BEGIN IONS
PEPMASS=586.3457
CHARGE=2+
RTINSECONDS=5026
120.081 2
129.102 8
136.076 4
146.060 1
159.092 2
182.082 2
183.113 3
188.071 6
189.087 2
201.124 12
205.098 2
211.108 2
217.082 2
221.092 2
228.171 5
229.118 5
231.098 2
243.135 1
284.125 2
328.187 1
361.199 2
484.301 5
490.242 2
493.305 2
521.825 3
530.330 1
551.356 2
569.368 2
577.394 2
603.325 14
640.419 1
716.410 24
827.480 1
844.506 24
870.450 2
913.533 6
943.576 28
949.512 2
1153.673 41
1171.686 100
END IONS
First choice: EVVKILERW
ID confidence: 99%
Other candidates: none
Modifications: none; Theoretical neutral mass: 1170.6761 Da; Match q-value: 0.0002; Organism: Homo sapiens
Peak assignments: 205.098 is y1; 361.199 is y2; 490.242 is y3; 603.325 is y4; 716.410 is y5; 844.506 is y6; 943.576 is y7; 521.825 is y8^2+; 229.118 is b2; 328.187 is b3; 569.368 is b5; 484.301 is b8^2+; 827.480 is y6-17; 211.108 is b2-18; 551.356 is b5-18; 201.124 is a2; 1171.686 is parent; 159.092 is imm(W)

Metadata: Species sampled: Homo sapiens. Sample details: material: primary tumor tissue (large intestine); clinical group: colorectal adenocarcinoma; extract: HLA class I peptides (W6/32 immunoprecipitation). The workflow contained no protease digestion step. For these measurements the instrument was Orbitrap Ascend.